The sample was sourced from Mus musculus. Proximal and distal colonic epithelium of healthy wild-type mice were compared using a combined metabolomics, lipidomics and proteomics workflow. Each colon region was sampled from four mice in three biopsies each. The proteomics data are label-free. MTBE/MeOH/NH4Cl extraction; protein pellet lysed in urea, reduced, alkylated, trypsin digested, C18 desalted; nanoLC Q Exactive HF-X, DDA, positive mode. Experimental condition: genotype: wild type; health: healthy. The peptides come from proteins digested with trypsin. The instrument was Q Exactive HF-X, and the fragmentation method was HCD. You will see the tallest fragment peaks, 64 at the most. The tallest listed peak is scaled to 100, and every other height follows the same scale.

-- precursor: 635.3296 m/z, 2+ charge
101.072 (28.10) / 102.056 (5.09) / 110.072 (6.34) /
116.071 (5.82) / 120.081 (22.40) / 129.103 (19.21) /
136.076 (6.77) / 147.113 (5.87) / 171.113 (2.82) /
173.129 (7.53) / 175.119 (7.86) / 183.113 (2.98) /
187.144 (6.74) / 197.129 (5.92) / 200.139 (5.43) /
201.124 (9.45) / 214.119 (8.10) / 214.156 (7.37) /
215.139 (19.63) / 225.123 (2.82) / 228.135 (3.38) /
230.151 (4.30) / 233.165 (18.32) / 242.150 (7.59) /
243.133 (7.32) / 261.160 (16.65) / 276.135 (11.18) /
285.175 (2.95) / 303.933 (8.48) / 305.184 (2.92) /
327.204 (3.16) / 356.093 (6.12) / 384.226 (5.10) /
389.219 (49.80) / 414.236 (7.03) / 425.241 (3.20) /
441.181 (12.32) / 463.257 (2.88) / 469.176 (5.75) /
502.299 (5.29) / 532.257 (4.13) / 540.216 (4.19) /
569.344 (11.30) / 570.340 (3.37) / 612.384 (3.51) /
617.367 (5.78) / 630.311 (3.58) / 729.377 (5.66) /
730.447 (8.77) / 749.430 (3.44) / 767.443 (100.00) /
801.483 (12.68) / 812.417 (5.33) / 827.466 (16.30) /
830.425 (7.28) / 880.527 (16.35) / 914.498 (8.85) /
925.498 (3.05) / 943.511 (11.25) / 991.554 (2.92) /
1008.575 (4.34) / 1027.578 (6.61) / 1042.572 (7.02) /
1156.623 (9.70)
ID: C[+39.9949]PDIAIQLAGTK
P(correct): 0.40
Next best: none of these (0.60)
Neutral mass: 1268.645 Da
Fragment ions: 147.11 -> y1; 305.18 -> y3; 617.37 -> y6; 730.45 -> y7; 801.48 -> y8; 356.09 -> b3; 469.18 -> b4; 540.22 -> b5; 129.10 -> y1-H2O; 230.15 -> y2-H2O; 441.18 -> a4; 101.07 -> immonium Q